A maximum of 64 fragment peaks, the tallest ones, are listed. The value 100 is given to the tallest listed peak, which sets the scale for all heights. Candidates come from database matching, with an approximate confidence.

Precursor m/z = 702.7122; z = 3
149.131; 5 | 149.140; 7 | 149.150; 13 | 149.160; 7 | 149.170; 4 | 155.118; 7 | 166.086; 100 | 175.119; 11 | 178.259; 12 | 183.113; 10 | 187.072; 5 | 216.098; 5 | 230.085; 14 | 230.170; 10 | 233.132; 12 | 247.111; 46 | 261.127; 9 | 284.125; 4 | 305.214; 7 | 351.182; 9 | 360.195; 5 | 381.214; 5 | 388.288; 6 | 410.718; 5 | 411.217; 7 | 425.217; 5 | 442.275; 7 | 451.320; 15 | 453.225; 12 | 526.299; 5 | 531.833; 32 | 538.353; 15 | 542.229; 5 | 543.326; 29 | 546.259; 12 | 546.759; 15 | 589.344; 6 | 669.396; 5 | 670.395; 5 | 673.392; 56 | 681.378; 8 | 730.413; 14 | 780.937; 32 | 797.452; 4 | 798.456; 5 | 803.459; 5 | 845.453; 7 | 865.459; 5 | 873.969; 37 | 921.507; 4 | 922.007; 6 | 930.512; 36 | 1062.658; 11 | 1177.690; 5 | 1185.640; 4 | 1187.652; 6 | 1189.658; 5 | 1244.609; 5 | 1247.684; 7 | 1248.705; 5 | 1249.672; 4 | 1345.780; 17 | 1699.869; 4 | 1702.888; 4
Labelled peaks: 175.119 = y1 +R; 543.326 = y5; 1062.658 = y7 +SK(+304.21); 531.833 = y7++; 1177.690 = y8 +D; 589.344 = y8++; 1345.780 = y10 +PA; 673.392 = y10++; 730.413 = y11++ +N; 780.937 = y12++ +T; 845.453 = y13++ +E; 873.969 = y14++ +G; 930.512 = y15++ +L; 247.111 = b2 +VM(+15.99); 360.195 = b3 +L; 546.259 = b5 +GE; 526.299 = y5-NH3; 865.459 = y14-NH3++; 921.507 = y15-H2O++; 183.113 = b2-CH4SO; 1699.869 = b14-H2O; 681.378 = parent-CH4SO+++; 187.072 = int(GE); 216.098 = int(TN); 233.132 = int(M(+15.99)L-CO); 261.127 = int(M(+15.99)L); 284.125 = int(PAD); 803.459 = int(PADSK(+304.21)); 305.214 = tag ion; 922.007 = y15-H2O++ isotope
Peptide candidates: {"VM(+15.99)LGETNPADSK(+304.21)PGTIR": "firm, 99%"}
Modifications: oxidation on M2 and a TMTpro tag on K12
Molecular formula: C83[13C]7H153N23[15N]2O30S
Precursor mass error: +1.7 ppm
Intensity explained: 56%
Cleavages seen: 10 of 16
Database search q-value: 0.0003
Precursor neutral mass: 2105.115 Da

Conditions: Sampled organism(s): Mus musculus. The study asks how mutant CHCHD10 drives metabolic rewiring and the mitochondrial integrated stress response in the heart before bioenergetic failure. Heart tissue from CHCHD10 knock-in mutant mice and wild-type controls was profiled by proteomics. Sample conditions: material: heart. Proteolysis: trypsin. Peptides were fragmented with HCD and the spectra were recorded on Orbitrap Fusion Lumos.